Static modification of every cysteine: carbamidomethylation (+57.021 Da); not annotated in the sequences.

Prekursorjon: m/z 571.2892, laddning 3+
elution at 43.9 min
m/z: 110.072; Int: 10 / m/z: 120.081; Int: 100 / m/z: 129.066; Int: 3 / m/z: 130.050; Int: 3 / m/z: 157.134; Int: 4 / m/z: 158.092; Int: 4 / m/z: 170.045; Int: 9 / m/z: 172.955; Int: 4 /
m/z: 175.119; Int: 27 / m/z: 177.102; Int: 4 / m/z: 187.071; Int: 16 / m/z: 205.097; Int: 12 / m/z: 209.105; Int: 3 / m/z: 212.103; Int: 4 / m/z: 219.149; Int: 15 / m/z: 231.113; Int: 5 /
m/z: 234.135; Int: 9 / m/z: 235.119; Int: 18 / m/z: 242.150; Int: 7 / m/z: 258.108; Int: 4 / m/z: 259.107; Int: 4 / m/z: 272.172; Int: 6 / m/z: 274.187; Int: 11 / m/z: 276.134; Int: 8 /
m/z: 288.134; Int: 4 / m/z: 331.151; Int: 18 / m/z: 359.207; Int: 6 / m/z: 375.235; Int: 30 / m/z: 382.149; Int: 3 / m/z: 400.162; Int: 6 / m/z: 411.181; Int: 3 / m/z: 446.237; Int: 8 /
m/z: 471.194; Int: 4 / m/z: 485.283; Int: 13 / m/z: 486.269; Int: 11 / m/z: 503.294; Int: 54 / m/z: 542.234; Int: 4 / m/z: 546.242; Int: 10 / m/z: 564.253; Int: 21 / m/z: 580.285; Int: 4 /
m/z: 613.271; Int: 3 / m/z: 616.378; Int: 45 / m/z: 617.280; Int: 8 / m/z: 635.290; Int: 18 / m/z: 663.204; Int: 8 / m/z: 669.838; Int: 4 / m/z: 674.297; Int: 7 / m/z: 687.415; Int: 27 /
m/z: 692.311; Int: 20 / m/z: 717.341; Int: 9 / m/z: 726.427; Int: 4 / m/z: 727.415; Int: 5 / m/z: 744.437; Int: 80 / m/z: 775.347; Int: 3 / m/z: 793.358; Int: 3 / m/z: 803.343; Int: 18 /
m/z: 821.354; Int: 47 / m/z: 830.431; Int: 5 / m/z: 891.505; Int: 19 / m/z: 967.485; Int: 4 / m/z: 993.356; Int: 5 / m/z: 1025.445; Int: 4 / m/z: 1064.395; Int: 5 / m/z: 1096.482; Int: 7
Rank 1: HPNSGAAGEFGALQTVR 99%
Modified residues: none; Precursor error: +1.2 ppm; From protein: Arylsulfatase G (ARSG, Q96EG1); Protein's organism: Homo sapiens; Stretches of unproven order: H1-P2, N3-A6
Explained peaks:
175.12	y1
274.19	y2
375.24	y3
503.29	y4
616.38	y5
687.42	y6
744.44	y7
891.51	y8
235.12	b2
564.25	b6
635.29	b7
692.31	b8
821.35	b9
411.18	b9(2+)
1025.45	b11
1096.48	b12
158.09	y1-NH3
485.28	y4-H2O
486.27	y4-NH3
726.43	y7-H2O
727.42	y7-NH3
331.15	b3-H2O
546.24	b6-H2O
617.28	b7-H2O
674.30	b8-H2O
803.34	b9-H2O
793.36	a9
129.07	internal GA
177.10	internal FG-CO
187.07	internal GE
205.10	internal FG
212.10	internal PN
242.15	internal LQ
258.11	internal AGE
276.13	internal FGA
110.07	imm. H
120.08	imm. F

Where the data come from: Organism of origin: Homo sapiens. Fragmentation by HCD.